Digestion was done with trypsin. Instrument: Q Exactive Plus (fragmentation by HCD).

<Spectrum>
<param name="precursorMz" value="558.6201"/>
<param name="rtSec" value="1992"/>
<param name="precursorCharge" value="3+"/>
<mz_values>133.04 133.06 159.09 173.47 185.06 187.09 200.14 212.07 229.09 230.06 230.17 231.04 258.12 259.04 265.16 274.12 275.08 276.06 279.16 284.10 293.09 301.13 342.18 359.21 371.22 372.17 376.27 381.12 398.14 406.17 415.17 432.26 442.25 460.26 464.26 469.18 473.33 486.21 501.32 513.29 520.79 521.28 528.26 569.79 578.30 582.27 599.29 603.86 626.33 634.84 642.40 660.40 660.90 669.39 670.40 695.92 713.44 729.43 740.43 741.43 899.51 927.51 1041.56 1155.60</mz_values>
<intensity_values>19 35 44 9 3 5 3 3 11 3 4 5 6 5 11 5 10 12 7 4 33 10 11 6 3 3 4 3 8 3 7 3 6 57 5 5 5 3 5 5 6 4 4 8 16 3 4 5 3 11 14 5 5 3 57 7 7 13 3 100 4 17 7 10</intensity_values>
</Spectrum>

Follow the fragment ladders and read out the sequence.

The precursor ion at m/z 558.6201 carries charge 3+, so its neutral mass is 1672.838 Da.

In the y series, reading runs from the C-terminus and begins at water plus a proton (19.018):
y1 133.06: +114.04 = N
y2 293.09: +160.03 = C(+57.02)
y3 406.17: +113.08 = L/I
Whole peptide (MH+) minus the last y ion: 1267.68 = a gap that this step does not resolve

In the b series, reading runs from the N-terminus and begins at a proton (1.007):
b1 359.21: +358.20 = E with the terminal +229.16
b2 460.26: +101.05 = T
b4 670.40: +210.14 = a gap that could be L/I + P
b5 741.43: +71.03 = A
b6 927.51: +186.08 = W
b7 1041.56: +114.05 = N
b8 1155.60: +114.04 = N

Between the cleavages of b 1155.60 and y 406.17, by the precursor mass: 113.08 = L/I

From these steps alone: [+229.1629]-ET(210.14 Da)AWNNLLC[+57.0215]N. Read L as L or I.

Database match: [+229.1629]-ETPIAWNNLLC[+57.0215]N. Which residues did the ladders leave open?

210.14: PI, 210.137 by calculation
Total: 1672.845 Da calculated, 1672.838 Da from the precursor.

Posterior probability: 99%
Ions assigned: 133.04: C(cam) immonium, 133.06: y(1), 159.09: W immonium, 229.09: internal NN, 230.17: cleaved tag, 258.12: internal AW, 274.12: internal LC[+57.0215], 275.08: y(2)-H2O, 276.06: y(2)-NH3, 293.09: y(2), 301.13: internal WN, 342.18: internal NNL, 359.21: b(1), 372.17: internal AWN, 406.17: y(3), 415.17: internal WNN, 432.26: a(2), 442.25: b(2)-H2O, 460.26: b(2), 486.21: internal AWNN, 528.26: internal WNNL, 642.40: a(4), 670.40: b(4), 713.44: a(5), 741.43: b(5), 899.51: a(6), 927.51: b(6), 1041.56: b(7), 1155.60: b(8)